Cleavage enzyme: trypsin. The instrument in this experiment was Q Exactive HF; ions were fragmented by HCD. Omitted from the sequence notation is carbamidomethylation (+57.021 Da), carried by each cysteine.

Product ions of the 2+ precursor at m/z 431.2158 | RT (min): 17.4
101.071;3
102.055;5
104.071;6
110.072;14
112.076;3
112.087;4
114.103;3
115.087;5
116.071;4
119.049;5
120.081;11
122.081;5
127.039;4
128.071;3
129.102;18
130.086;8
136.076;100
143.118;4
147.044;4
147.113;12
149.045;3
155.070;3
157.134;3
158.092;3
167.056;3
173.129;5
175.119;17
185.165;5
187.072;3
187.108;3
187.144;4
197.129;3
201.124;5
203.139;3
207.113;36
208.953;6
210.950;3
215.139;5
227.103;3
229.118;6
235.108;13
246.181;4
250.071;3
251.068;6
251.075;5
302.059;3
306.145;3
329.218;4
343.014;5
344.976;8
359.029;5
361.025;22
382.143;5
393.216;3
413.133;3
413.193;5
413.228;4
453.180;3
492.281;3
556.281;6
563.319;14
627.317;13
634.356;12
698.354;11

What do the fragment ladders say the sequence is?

A precursor at m/z 431.2158 with charge 2+ means a neutral mass of 860.417 Da.

With water plus a proton (19.018) as the starting point, the y ladder from the C-terminus reads:
y1 147.113: +128.095 = K
y2 246.181: +99.068 = V
y3 393.216: +147.035 = M(+15.99)
y4 556.281: +163.065 = Y
y5 627.317: +71.036 = A
y6 698.354: +71.037 = A
The last y ion falls 163.07 short of MH+, which corresponds to Y

b fragments, read from the N-terminus, starting with one proton (1.007):
b2 235.108: +234.101 = a gap consistent with A + Y, or F + S, or H + P
b3 306.145: +71.037 = A

Sequence matched: YAAYM[Oxidation]VK (theoretical mass 860.410 Da).

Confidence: 99%
Peak assignments:
129.102  y1-H2O
130.086  y1-NH3
136.076  imm. Y
147.113  y1
207.113  a2
235.108  b2
246.181  y2
306.145  b3
329.218  y3-CH4SO
382.143  internal AYM[Oxidation]
393.216  y3
453.180  internal AAYM[Oxidation]
492.281  y4-CH4SO
556.281  y4
563.319  y5-CH4SO
627.317  y5
634.356  y6-CH4SO
698.354  y6